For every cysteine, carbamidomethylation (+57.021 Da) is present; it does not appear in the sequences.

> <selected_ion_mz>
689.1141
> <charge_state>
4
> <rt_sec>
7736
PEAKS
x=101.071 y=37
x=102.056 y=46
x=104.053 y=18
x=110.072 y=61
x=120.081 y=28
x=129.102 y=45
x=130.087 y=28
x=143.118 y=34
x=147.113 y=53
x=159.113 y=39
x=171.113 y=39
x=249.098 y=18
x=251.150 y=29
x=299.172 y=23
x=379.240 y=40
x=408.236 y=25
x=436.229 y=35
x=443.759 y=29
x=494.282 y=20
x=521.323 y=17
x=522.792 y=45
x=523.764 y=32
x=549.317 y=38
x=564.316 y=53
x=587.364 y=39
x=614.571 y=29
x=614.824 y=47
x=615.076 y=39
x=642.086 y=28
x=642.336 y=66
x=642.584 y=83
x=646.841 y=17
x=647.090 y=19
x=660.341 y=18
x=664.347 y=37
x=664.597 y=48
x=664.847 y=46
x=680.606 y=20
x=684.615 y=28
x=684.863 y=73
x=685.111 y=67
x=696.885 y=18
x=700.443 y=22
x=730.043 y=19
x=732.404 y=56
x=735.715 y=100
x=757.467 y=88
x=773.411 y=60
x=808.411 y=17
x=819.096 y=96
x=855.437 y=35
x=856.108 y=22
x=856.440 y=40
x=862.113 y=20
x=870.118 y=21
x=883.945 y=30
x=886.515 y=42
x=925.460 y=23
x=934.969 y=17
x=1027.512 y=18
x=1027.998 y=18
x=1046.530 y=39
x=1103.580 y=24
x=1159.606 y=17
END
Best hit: VAQHLGESTVRTIAMDGTEGLVRGQK - almost certain
Modifications: none | Elemental formula: C115H197N37O39S | Theoretical neutral mass: 2752.4290 Da | Mass error: -0.6 ppm | Intensity explained: 72% | Source protein: ATP synthase F(1) complex subunit beta, mitochondrial (ATP5F1B, P06576) | Position in protein: 99-124 | Neutral mass: 2752.427 Da | Residues the ladder does not order: G6-I13, V22-Q25
Annotated peaks: 101.071 -> immonium Q, 102.056 -> immonium E, 104.053 -> immonium M, 110.072 -> immonium H, 129.102 -> y1-H2O, 130.087 -> y1-NH3, 143.118 -> a2, 147.113 -> y1, 171.113 -> b2, 251.150 -> int. HL, 299.172 -> b3, 379.240 -> y7²⁺, 408.236 -> a4, 436.229 -> b4, 443.759 -> y8²⁺, 494.282 -> y9²⁺, 521.323 -> a5, 522.792 -> y10²⁺, 549.317 -> b5, 587.364 -> y5, 614.571 -> y23⁴⁺, 614.824 -> y23⁴⁺+i, 615.076 -> y23⁴⁺+2i, 664.347 -> y25⁴⁺, 664.597 -> y25⁴⁺+i, 664.847 -> y25⁴⁺+2i, 684.615 -> parent-H2O⁴⁺, 684.863 -> parent-NH3⁴⁺, 685.111 -> parent-NH3⁴⁺+i, 696.885 -> b13²⁺, 700.443 -> y6, 732.404 -> b14²⁺, 735.715 -> y21³⁺, 757.467 -> y7, 773.411 -> y22³⁺, 819.096 -> y23³⁺, 855.437 -> b16²⁺, 883.945 -> b17²⁺, 886.515 -> y8, 925.460 -> b18-H2O²⁺, 1027.512 -> b20²⁺, 1159.606 -> y11

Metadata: Source organism: Homo sapiens. Sample details: method: Q Exactive, LC-MS/MS. MS2 fragmentation method: HCD.